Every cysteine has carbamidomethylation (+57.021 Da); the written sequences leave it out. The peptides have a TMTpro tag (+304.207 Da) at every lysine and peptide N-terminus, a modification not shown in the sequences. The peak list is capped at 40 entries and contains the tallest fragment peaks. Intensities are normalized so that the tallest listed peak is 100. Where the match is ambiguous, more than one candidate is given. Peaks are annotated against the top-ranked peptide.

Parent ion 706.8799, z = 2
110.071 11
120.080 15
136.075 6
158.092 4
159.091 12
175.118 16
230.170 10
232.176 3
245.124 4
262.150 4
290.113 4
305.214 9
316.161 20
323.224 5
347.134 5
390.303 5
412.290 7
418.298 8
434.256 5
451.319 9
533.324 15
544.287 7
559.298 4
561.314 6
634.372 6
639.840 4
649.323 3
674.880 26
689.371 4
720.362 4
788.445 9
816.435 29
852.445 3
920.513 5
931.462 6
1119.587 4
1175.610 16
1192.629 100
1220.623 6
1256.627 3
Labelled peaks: y1 +R = 175.118 | y2 +S = 262.150 | y4 +WL = 561.314 | b1 +L = 418.298 | b2 +D = 533.324 | b3 +T = 634.372 | b5 +AM(+15.99) = 852.445 | y1-NH3 = 158.092 | y2-NH3 = 245.124 | y4-NH3 = 544.287 | y7-CH4SO = 816.435 | y8-CH4SO = 931.462 | b5-CH4SO = 788.445 | b8-H2O = 1220.623 | a1 = 390.303 | parent-CH4SO++ = 674.880 | W immonium = 159.091 | intact tag = 305.214
Possible sequences:
#1 LDTAM(+15.99)WLSR (confident, 99%)
PTMs: oxidation on M5
Molecular formula: C56[13C]7H102N14[15N]2O18S
Calculated monoisotopic mass: 1411.7454 Da
Precursor mass error: -0.1 ppm
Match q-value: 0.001
Organism: Mus musculus
Measured neutral mass: 1411.745 Da

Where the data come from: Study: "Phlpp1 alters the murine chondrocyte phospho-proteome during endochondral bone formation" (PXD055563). The specimen is from Mus musculus. Experimental condition: material: chondrocytes; extract: total protein (unenriched); fraction: 10. Proteolysis was carried out with trypsin. Which instrument? Orbitrap Fusion Lumos.